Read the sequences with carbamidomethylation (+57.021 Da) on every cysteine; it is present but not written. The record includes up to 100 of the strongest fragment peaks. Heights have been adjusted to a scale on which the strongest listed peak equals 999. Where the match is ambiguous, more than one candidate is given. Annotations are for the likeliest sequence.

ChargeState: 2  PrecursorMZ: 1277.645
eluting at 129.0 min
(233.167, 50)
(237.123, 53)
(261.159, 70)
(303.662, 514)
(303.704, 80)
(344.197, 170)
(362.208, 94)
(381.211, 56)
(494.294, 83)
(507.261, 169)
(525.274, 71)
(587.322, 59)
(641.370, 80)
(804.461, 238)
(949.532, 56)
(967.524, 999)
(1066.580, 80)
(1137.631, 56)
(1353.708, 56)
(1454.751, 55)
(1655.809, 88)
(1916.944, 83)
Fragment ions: 381.21 -> y3 | 494.29 -> y4 | 641.37 -> y5 | 967.52 -> y9 | 1066.58 -> y10 | 1137.63 -> y11 | 1353.71 -> y13 | 1454.75 -> y14 | 1655.81 -> y16 | 1916.94 -> y18 | 261.16 -> b2 | 362.21 -> b3 | 525.27 -> b4 | 949.53 -> y9-H2O | 344.20 -> b3-H2O | 507.26 -> b4-H2O | 233.17 -> a2 | 587.32 -> PSAAFL internal
Call: FLTYIFNSNTSEAVPSAAFLFSK
Reliability: firm
Close rivals: none found
Modifications: none
Calculated monoisotopic mass: 2553.2791 Da
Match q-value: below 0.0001
Protein: Cation-transporting P-type ATPase (IGS65_000915, A0AAX1K2Q8)
Stretches of unproven order: F1-L2, F6-N7, S8-N9, S11-E12, P15-A18, F21-K23

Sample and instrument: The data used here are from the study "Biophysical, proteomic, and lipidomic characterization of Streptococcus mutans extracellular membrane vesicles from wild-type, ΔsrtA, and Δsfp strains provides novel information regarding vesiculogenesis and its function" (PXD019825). The sample was taken from Streptococcus mutans serotype C. Experimental condition: material: cytoplasmic membrane; medium: Terleckyj defined medium; genotype: wild type. Protease: trypsin. Analysis was carried out on Q Exactive HF.